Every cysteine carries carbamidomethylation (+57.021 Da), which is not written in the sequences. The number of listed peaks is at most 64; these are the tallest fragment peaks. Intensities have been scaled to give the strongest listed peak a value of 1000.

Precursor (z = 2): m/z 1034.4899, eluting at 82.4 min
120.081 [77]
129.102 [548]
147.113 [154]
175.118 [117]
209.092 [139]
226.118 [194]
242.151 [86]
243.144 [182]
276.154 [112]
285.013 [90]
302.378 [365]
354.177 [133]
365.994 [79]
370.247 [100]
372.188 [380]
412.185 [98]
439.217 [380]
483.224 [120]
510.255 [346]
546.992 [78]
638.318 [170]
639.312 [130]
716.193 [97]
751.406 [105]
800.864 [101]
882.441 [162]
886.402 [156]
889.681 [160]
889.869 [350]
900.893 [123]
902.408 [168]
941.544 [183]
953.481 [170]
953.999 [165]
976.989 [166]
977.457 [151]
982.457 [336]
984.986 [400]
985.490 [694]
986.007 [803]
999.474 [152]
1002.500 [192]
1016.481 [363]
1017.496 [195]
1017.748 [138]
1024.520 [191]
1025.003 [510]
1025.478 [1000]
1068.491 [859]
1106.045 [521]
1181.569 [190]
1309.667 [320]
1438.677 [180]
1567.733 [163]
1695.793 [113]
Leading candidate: NKEQEEQLGEMIQAYEK selected as M+1
Estimated confidence: 0.90
Mods: none
Taxon: Homo sapiens
Measured neutral mass: 2066.965 Da (M+1 peak)
Stretches of unproven order: N1-K2, G9-E10
Ion assignments: 1025.478 -> prec-NH3(2+), 1068.491 -> y9, 129.102 -> y1-H2O, 1025.003 -> prec-H2O(2+), 439.217 -> y3, 372.188 -> b3, 510.255 -> y4, 982.457 -> b8-NH3, 1309.667 -> y11, 226.118 -> b2-NH3, 1181.569 -> y10, 243.144 -> b2, 1438.677 -> y12, 638.318 -> y5, 1567.733 -> y13, 882.441 -> y7, 886.402 -> b7, 147.113 -> y1, 999.474 -> b8, 354.177 -> b3-H2O, 483.224 -> b4-NH3, 1695.793 -> y14, 276.154 -> y2, 751.406 -> y6, 242.151 -> QL internal

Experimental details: Biological source: Homo sapiens. Sample conditions: material: cultured breast cancer cells. Digestion enzyme: trypsin. The experiment used HCD for fragmentation.